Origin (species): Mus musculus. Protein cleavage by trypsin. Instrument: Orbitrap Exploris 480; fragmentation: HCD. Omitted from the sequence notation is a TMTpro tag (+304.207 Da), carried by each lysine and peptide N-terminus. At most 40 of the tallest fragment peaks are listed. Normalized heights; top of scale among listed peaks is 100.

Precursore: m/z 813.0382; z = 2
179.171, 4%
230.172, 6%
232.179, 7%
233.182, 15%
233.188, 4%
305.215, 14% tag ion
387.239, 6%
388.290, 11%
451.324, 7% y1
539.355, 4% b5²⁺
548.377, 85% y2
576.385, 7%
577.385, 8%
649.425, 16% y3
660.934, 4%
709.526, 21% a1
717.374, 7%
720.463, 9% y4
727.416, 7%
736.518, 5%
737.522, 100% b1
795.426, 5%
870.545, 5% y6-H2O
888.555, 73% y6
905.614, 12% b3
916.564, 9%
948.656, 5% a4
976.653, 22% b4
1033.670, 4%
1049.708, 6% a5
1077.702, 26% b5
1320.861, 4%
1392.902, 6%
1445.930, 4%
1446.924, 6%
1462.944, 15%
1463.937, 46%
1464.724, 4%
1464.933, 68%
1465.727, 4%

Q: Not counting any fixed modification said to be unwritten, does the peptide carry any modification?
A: No, nothing to report.

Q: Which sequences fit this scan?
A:
  KPAATPK, secure

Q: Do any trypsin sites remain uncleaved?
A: There are none.

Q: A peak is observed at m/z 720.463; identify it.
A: For m/z 720.463, the assignment is y4: the last 4 residues (ATPK), charge 1+.